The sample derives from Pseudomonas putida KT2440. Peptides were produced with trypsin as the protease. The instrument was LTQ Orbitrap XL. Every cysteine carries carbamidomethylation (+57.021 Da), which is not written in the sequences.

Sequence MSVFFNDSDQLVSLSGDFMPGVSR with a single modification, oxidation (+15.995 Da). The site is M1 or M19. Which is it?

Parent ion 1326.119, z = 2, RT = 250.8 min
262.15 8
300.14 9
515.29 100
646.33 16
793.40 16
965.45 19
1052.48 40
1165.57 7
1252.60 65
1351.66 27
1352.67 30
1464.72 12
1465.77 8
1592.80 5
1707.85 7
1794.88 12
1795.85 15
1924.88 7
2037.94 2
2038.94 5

M1 bears the modification, and the peptide is M[Oxidation]SVFFNDSDQLVSLSGDFMPGVSR. The ion evidence from y10 at 1052.48, y12 at 1252.60 and y13 at 1351.66 matches a modified M1 and not a modification on M19.

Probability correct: 0.90
Interpreted peaks: 262.15 (y2), 515.29 (y5), 646.33 (y6), 793.40 (y7), 965.45 (y9), 1052.48 (y10), 1165.57 (y11), 1252.60 (y12), 1351.66 (y13), 1352.67 (y13 iso1), 1592.80 (y15), 1707.85 (y16), 1794.88 (y17)